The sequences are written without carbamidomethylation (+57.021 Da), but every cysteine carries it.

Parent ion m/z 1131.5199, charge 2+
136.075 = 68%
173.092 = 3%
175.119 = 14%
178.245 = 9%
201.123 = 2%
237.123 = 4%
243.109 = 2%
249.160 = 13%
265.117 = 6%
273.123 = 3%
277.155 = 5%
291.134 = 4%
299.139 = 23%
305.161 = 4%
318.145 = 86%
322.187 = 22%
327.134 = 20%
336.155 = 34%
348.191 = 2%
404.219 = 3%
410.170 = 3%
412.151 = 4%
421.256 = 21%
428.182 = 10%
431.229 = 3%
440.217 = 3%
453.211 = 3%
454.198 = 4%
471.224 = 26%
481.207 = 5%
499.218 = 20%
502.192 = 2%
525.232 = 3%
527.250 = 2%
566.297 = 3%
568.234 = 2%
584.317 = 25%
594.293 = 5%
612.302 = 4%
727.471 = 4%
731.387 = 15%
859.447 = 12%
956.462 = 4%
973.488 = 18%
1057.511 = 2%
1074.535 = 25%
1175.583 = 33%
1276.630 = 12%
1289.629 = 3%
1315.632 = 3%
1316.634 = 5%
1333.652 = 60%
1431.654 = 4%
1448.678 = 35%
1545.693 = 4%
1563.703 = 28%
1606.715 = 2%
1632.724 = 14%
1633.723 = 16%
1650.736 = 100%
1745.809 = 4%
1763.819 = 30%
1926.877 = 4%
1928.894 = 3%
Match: ATYYISDDGTTTNQFYVFR
Conf.: confident, 99%
Next best: nothing close
Mods: none; Chemical formula: C103H144N24O34; Precursor mass error: -1.1 ppm; Cleavages seen: 17 of 18; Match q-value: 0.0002
Annotation: 136.075: imm Y | 173.092: b2 | 175.119: y1 | 201.123: internal-IS | 237.123: internal-TY-28 | 243.109: internal-NQ | 249.160: internal-YI-28 | 265.117: internal-TY | 277.155: internal-YI | 299.139: internal-YY-28 | 305.161: y2-17 | 318.145: b3-18 | 322.187: y2 | 327.134: internal-YY | 336.155: b3 | 410.170: internal-TYY-18 | 421.256: y3 | 428.182: internal-TYY | 440.217: internal-YYI | 471.224: a4 | 481.207: b4-18 | 499.218: b4 | 527.250: internal-YYIS | 584.317: y4 | 594.293: b5-18 | 612.302: b5 | 731.387: y5 | 859.447: y6 | 956.462: y7-17 | 973.488: y7 | 1057.511: y8-17 | 1074.535: y8 | 1175.583: y9 | 1276.630: y10 | 1315.632: y11-18 | 1316.634: y11-17 | 1333.652: y11 | 1431.654: y12-17 | 1448.678: y12 | 1545.693: y13-18 | 1563.703: y13 | 1632.724: y14-18 | 1633.723: y14-17 | 1650.736: y14 | 1745.809: y15-18 | 1763.819: y15 | 1926.877: y16

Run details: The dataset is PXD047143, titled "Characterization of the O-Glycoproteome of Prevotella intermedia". Organism of origin: Prevotella intermedia ATCC 25611 = DSM 20706. Sample details: strain: ATCC 25611. Cleavage enzyme: trypsin. Data were collected on Orbitrap Fusion Lumos.